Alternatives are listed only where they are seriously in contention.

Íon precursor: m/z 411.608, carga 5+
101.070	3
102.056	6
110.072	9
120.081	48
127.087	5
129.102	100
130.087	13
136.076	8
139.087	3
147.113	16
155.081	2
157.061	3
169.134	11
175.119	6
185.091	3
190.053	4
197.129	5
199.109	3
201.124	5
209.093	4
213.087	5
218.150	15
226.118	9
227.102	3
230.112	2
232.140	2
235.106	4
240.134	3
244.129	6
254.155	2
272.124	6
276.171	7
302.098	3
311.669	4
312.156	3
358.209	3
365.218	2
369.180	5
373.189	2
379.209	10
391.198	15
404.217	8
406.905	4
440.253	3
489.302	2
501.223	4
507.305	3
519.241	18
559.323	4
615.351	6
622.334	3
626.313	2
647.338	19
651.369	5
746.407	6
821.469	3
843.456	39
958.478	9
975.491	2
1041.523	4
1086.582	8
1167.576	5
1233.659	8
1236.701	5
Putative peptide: KEPKPEPM(ox)EEDLPENKK
How sure: 60%
Not ruled out: another sequence or form 40%
Interpreted peaks:
101.070	3 ?
102.056	6 E immonium
110.072	9 ?
120.081	48 ?
127.087	5 ?
129.102	100 y1-H2O
130.087	13 y1-NH3
136.076	8 ?
139.087	3 ?
147.113	16 y1
155.081	2 ?
157.061	3 ?
169.134	11 ?
175.119	6 ?
185.091	3 ?
190.053	4 ?
197.129	5 ?
199.109	3 ?
201.124	5 ?
209.093	4 ?
213.087	5 ?
218.150	15 ?
226.118	9 ?
227.102	3 ?
230.112	2 ?
232.140	2 ?
235.106	4 ?
240.134	3 b2-H2O
244.129	6 ?
254.155	2 ?
272.124	6 ?
276.171	7 ?
302.098	3 ?
311.669	4 ?
312.156	3 ?
358.209	3 ?
365.218	2 ?
369.180	5 ?
373.189	2 ?
379.209	10 ?
391.198	15 ?
404.217	8 ?
406.905	4 ?
440.253	3 ?
489.302	2 ?
501.223	4 ?
507.305	3 ?
519.241	18 ?
559.323	4 ?
615.351	6 y5
622.334	3 ?
626.313	2 ?
647.338	19 ?
651.369	5 ?
746.407	6 ?
821.469	3 ?
843.456	39 y7
958.478	9 ?
975.491	2 ?
1041.523	4 ?
1086.582	8 ?
1167.576	5 ?
1233.659	8 ?
1236.701	5 ?
Likely also present: FKDPVKDGEAK (3+), giving y2 218.15, b2 276.17, b3 391.20, y4 404.22, y5 519.24, y6 647.34, y7 746.41, y9 958.48, y10 1086.58

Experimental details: Biological source: Mus musculus. The study asks whether activity-dependent remodelling of peri-synaptic extracellular matrix carrying CS56 chondroitin sulfate glycoepitopes contributes to synaptic plasticity and memory in mice. CS56 co-immunoprecipitation from synaptosomal and light membrane fractions was analysed by in-gel digestion and LC-MS/MS to identify CS56-carrying or CS56-binding synaptic proteins. The protease used was trypsin. Mass spectrometer used: Q Exactive HF.